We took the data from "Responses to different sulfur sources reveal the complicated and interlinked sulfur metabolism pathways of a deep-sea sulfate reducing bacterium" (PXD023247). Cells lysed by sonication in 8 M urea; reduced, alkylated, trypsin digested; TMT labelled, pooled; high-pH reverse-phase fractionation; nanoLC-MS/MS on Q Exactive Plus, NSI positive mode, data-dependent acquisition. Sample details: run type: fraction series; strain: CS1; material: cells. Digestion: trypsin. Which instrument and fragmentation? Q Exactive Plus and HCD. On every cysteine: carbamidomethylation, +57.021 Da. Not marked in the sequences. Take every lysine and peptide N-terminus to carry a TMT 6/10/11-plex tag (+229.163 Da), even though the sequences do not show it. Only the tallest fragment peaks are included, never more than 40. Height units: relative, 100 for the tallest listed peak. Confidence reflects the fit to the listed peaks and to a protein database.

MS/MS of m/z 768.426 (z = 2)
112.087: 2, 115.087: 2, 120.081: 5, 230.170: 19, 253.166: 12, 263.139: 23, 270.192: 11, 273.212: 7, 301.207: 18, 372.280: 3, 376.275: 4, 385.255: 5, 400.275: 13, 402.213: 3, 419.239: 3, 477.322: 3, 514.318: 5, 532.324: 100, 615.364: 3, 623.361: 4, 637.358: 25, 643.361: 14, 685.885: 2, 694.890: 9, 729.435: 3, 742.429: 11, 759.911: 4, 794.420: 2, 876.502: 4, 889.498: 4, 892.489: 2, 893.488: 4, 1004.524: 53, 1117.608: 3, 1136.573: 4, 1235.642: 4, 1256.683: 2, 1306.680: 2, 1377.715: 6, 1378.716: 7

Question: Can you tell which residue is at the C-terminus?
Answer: Phenylalanine, F.

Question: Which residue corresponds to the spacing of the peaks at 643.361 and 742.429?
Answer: Gap: 99.068 | Match: valine (V) | Residue mass: 99.068

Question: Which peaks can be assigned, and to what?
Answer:
  263.14 y2
  419.24 y3
  532.32 y4
  794.42 y6
  893.49 y7
  1136.57 y9
  1235.64 y10
  301.21 b1
  400.28 b2
  514.32 b3
  643.36 b4
  742.43 b5
  889.50 b6
  1004.52 b7
  1117.61 b8
  637.36 b9 2+
  685.89 b10 2+
  402.21 y3-NH3
  1256.68 b9-NH3
  273.21 a1
  372.28 a2
  615.36 a4
  759.91 precursor-NH3 2+
  270.19 LR internal
  112.09 imm(R-NH3)
  120.08 imm(F)
  230.17 intact tag

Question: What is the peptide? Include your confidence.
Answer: AVNEVFDLRPF - firm, 99%